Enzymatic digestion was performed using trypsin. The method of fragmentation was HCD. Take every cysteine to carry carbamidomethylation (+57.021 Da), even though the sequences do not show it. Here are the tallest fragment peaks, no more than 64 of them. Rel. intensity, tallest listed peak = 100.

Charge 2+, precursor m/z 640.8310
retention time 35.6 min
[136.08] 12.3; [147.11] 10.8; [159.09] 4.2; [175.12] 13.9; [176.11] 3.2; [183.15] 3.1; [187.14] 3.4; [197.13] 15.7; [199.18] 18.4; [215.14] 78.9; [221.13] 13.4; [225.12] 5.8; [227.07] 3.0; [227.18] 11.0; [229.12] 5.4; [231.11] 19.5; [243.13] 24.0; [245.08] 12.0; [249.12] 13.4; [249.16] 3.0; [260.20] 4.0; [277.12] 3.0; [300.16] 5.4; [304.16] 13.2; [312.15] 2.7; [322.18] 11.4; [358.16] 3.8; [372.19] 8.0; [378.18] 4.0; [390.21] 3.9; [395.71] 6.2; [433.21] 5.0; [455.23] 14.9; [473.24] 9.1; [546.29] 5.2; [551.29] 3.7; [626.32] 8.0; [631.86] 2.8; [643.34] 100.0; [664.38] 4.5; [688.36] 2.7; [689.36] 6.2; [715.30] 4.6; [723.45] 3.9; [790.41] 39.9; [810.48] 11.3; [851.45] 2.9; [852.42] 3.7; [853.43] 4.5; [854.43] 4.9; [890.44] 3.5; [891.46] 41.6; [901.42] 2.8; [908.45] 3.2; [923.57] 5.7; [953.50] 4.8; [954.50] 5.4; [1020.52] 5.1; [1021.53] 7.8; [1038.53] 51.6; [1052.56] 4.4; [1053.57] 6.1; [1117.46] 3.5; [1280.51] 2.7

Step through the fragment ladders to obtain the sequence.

For precursor m/z 640.8310 and charge 2+: neutral mass 1279.647 Da.

y series, reading in from the C-terminus, initial value water plus a proton (19.018):
y1 175.12: +156.10 = R
y2 304.16: +129.04 = E
y3 433.21: +129.05 = E
y4 546.29: +113.08 = L/I
y5 643.34: +97.05 = P
y6 790.41: +147.07 = F
y7 891.46: +101.05 = T
y8 1038.53: +147.07 = F
What remains between the final y ion and the whole peptide (MH+)? 242.12 = a gap that fits E + L/I, or K + N (order open)

Starting from a proton (1.007), the b series reads from the N-terminus:
b2 243.13: +242.12 = a gap that fits E + L/I, or K + N (order open)
b3 390.21: +147.08 = F

Sequence with mass gaps: [242.12]FTFPLEER. L stands for leucine or isoleucine, which have the same mass.

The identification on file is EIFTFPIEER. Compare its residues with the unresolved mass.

242.12 Da is EI, whose residues add up to 242.127.
Whole peptide: calculated 1279.645 Da, measured 1279.647.

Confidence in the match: 99%
Fragment ions:
175.12: y1
215.14: a2
221.13: internal-FT-CO
225.12: b2-H2O
231.11: internal-FT-H2O
243.13: b2
249.12: internal-FT
304.16: y2
322.18: y5²⁺
372.19: b3-H2O
390.21: b3
395.71: y6²⁺
433.21: y3
473.24: b4-H2O
546.29: y4
626.32: y5-NH3
643.34: y5
790.41: y6
891.46: y7
1020.52: y8-H2O
1038.53: y8